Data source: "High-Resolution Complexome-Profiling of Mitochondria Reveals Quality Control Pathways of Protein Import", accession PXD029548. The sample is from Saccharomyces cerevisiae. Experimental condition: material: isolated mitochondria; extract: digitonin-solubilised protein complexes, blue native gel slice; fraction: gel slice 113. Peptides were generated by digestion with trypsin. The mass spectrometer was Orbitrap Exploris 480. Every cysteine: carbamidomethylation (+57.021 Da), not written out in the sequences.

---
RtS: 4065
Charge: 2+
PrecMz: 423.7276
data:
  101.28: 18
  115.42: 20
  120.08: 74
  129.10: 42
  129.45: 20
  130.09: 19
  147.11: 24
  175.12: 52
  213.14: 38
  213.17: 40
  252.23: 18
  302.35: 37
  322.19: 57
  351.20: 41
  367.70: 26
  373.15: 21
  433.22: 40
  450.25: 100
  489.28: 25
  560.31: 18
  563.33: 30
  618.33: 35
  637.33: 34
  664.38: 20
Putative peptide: [Gln->pyro-Glu]-QATLQFR
ID confidence: 99%
PTMs: cyclisation to pyroglutamate on the N-terminus | Formula: C38H59N11O11 | Error: +1.3 ppm | From protein: UBX domain-containing protein 2 (UBX2, Q04228) | Position in protein: 431-437 | Neutral mass: 845.441 Da | Stretches of unproven order: Q1-A2
Explained peaks:
120.08,imm. F
175.12,y1
322.19,y2
433.22,y3-17
450.25,y3
563.33,y4
664.38,y5